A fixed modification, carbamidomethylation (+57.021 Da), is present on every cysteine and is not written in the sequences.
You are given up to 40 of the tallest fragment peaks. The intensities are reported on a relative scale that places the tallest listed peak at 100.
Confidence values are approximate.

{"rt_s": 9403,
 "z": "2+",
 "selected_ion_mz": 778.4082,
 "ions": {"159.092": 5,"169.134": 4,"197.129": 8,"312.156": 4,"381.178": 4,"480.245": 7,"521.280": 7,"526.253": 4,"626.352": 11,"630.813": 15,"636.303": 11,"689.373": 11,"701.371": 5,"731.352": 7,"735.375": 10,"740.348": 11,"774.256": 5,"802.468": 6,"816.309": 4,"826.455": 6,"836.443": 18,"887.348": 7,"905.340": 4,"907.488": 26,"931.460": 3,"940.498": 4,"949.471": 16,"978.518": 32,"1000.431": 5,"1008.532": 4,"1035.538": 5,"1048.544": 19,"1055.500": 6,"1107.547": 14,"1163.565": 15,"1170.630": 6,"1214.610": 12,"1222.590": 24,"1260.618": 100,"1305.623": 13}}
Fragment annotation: [(521.28, "y4+"), (636.30, "y5+"), (735.38, "y6+"), (949.47, "y8+"), (1048.54, "y9+"), (1163.57, "y10+"), (1260.62, "y11+"), (630.81, "y11++"), (197.13, "b2+"), (1035.54, "b10+"), (931.46, "y8-H2O+"), (169.13, "a2+"), (312.16, "int VPD"), (526.25, "int PDVS(fo)V")]
Best candidate: VPVPDVS(fo)VVDLTCK (high)
PTMs: formylation on S7
Calculated mass: 1554.7963 Da
Mass error: +3.5 ppm
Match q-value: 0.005
Measured neutral mass: 1554.802 Da

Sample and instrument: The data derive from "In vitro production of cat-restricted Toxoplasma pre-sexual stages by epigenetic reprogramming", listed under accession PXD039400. The study's record names Homo sapiens and Toxoplasma gondii RH. The sample: strain: RH AP2XII-1 mAID / AP2XI-2 mAID; material: infected human foreskin fibroblast cells; genotype: AP2XII-1 and AP2XI-2 conditional double knockdown (auxin-inducible degron); treatment: indole-3-acetic acid (AP2 depletion); time: 48 h; medium: DMEM with 10% fetal bovine serum. Enzyme: trypsin. Spectrometer: Q Exactive HF.